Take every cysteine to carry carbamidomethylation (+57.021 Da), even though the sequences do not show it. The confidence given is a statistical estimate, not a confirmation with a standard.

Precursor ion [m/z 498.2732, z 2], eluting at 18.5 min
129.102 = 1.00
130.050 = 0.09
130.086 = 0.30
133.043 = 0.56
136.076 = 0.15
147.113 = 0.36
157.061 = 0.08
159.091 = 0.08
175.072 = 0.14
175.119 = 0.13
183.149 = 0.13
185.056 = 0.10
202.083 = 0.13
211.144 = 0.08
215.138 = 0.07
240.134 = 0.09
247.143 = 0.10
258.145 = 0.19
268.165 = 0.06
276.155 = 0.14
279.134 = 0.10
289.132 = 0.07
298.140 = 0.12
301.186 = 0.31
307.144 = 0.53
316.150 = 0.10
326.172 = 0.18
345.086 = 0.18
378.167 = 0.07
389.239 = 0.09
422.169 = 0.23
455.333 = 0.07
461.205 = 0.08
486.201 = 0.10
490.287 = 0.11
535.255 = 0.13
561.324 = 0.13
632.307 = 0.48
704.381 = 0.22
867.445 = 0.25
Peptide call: KYE[+14.0157]ATLEK
Conf.: fairly confident, 90%
Formula: C45H74N10O15
Calculated mass: 994.5335 Da
Mass error: -1.7 ppm
Share of listed intensity explained: 43%
From protein: Albumin (Alb, P07724)
Protein's organism: Mus musculus
Stretches of unproven order: none
Ion assignments:
129.102 = 1.00 (y_1-H2O)
130.050 = 0.09 (?)
130.086 = 0.30 (y_1-NH3)
133.043 = 0.56 (?)
136.076 = 0.15 (immonium Y)
147.113 = 0.36 (y_1)
157.061 = 0.08 (?)
159.091 = 0.08 (?)
175.072 = 0.14 (?)
175.119 = 0.13 (?)
183.149 = 0.13 (?)
185.056 = 0.10 (?)
202.083 = 0.13 (?)
211.144 = 0.08 (?)
215.138 = 0.07 (?)
240.134 = 0.09 (?)
247.143 = 0.10 (?)
258.145 = 0.19 (y_2-H2O)
268.165 = 0.06 (?)
276.155 = 0.14 (y_2)
279.134 = 0.10 (?)
289.132 = 0.07 (?)
298.140 = 0.12 (internal E[+14.0157]AT-H2O)
301.186 = 0.31 (?)
307.144 = 0.53 (?)
316.150 = 0.10 (internal E[+14.0157]AT)
326.172 = 0.18 (?)
345.086 = 0.18 (?)
378.167 = 0.07 (internal YE[+14.0157]A)
389.239 = 0.09 (y_3)
422.169 = 0.23 (?)
455.333 = 0.07 (?)
461.205 = 0.08 (?)
486.201 = 0.10 (?)
490.287 = 0.11 (y_4)
535.255 = 0.13 (?)
561.324 = 0.13 (y_5)
632.307 = 0.48 (?)
704.381 = 0.22 (y_6)
867.445 = 0.25 (y_7)

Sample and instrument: The sample originates from Mus musculus. The proteins had been digested by trypsin. Setup: Q Exactive, HCD.